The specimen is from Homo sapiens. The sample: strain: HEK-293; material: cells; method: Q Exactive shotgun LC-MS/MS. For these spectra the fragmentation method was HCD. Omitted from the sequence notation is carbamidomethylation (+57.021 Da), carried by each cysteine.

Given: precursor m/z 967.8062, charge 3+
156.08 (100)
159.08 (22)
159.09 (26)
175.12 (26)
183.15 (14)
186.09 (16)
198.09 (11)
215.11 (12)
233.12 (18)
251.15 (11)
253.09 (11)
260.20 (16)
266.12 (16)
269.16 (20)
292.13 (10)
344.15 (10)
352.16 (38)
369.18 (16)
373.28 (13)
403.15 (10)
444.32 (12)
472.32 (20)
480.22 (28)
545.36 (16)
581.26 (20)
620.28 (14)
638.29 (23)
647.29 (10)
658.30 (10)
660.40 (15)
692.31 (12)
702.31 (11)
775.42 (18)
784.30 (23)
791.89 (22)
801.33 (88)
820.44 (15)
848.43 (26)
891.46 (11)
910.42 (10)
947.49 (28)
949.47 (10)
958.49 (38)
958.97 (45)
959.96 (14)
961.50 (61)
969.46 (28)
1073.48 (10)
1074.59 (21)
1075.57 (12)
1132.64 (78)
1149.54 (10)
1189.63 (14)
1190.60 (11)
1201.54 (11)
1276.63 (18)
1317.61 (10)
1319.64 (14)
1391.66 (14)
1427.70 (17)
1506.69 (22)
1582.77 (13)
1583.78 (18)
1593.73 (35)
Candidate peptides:
1. VDHQTGPIVWGEPGTNGQHAFYQLIH | fairly high
Mods: none | Formula: C132H189N37O38 | Monoisotopic mass: 2900.3994 Da | Precursor error: -0.9 ppm | Share of listed intensity explained: 34% | From protein: Glucose-6-phosphate isomerase (GPI, P06744) | Residues: 371-396 | Protein's organism: Homo sapiens | Measured neutral mass: 2900.397 Da
Marked peaks: 156.08 (y1+), 159.09 (imm(W)), 251.15 (y2-H2O+), 269.16 (y2+), 352.16 (b3+), 480.22 (b4+), 581.26 (b5+), 620.28 (b6-H2O+), 638.29 (b6+), 791.89 (y14++), 820.44 (y6+), 848.43 (b8+), 891.46 (y7+), 947.49 (b9+), 969.46 (y17-NH3++), 1190.60 (b11+), 1319.64 (b12+), 1582.77 (y14+), 1583.78 (y14+ iso1)